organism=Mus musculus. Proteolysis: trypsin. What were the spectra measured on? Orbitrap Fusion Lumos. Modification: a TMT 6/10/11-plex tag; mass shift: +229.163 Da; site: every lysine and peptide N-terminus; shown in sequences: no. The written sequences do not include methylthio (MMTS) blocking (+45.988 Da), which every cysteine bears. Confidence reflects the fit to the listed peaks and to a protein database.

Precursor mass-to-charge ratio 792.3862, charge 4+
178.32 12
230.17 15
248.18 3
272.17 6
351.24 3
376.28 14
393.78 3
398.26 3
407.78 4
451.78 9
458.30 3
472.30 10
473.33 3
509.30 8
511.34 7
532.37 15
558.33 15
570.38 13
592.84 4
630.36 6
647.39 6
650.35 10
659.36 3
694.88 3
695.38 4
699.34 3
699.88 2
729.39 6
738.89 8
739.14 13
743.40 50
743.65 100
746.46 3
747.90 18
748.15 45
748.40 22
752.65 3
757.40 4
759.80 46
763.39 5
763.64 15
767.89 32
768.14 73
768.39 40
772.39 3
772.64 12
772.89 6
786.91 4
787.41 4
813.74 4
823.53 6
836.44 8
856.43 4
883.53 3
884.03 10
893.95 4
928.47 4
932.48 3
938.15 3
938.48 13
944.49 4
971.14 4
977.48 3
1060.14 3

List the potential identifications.
NKLEGDS(ph)DVDS(ph)ELEDRVDGVK [99%]

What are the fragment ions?
intact tag (230.17); b2++ (351.24); y1+ (376.28); b3++ (407.78); y6++ (451.78); b4++ (472.30); y7++ (509.30); y3+ (532.37); b6++ (558.33); b7-H3PO4++ (592.84); y9++ (630.36); y4+ (647.39); b8-H3PO4++ (650.35); y10++ (694.88); y10++ iso1 (695.38); b8++ (699.34); b9-H3PO4++ (699.88); y11-H3PO4++ (729.39); y5+ (746.46); b10-H3PO4++ (757.40); parent-H3PO4++++ (767.89); parent-H3PO4++++ iso1 (768.14); parent-H3PO4++++ iso2 (768.39); y12-H3PO4++ (786.91); y12-H3PO4++ iso1 (787.41); y13-H3PO4++ (836.44); y14-H3PO4++ (893.95)

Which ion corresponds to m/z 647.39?
m/z 647.39 is y4+: the last 4 residues (DGVK), charge 1+.